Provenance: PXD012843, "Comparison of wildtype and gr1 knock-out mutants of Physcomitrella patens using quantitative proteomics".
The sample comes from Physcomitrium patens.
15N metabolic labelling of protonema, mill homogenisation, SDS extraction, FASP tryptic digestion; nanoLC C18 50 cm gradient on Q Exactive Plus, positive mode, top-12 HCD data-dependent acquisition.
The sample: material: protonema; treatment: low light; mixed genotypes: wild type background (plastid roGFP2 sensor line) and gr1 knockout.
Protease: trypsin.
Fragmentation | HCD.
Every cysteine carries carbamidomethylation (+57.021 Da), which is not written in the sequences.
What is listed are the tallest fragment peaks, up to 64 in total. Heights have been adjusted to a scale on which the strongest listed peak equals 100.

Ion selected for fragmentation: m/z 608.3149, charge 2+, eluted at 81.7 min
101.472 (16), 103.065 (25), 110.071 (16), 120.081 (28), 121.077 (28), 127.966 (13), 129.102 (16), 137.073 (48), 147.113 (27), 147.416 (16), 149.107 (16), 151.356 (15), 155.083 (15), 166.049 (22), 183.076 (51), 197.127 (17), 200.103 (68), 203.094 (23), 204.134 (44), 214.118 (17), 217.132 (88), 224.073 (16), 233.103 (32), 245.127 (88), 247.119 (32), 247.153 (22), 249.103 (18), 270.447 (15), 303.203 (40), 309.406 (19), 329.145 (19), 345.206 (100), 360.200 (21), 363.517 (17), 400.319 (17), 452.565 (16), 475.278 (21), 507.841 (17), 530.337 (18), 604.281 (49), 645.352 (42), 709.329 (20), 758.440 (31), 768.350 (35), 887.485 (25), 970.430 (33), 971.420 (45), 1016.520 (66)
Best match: AQEEIDQVVGK
Reliability: 0.99
Mods: none
Elemental formula: C51H86N14O20
Error: +0.8 ppm
Source protein: Cytochrome P450 (LOC112289701, A9SLQ9)
Taxon: Physcomitrium patens
Peaks accounted for:
101.472 16 ?
103.065 25 ?
110.071 16 ?
120.081 28 ?
121.077 28 ?
127.966 13 ?
129.102 16 y1-H2O
137.073 48 ?
147.113 27 y1
147.416 16 ?
149.107 16 ?
151.356 15 ?
155.083 15 ?
166.049 22 ?
183.076 51 b2-NH3
197.127 17 ?
200.103 68 b2
203.094 23 ?
204.134 44 y2
214.118 17 ?
217.132 88 ?
224.073 16 ?
233.103 32 ?
245.127 88 ?
247.119 32 ?
247.153 22 ?
249.103 18 ?
270.447 15 ?
303.203 40 y3
309.406 19 ?
329.145 19 b3
345.206 100 ?
360.200 21 ?
363.517 17 ?
400.319 17 ?
452.565 16 ?
475.278 21 ?
507.841 17 ?
530.337 18 ?
604.281 49 ?
645.352 42 y6
709.329 20 ?
758.440 31 y7
768.350 35 ?
887.485 25 y8
970.430 33 ?
971.420 45 ?
1016.520 66 y9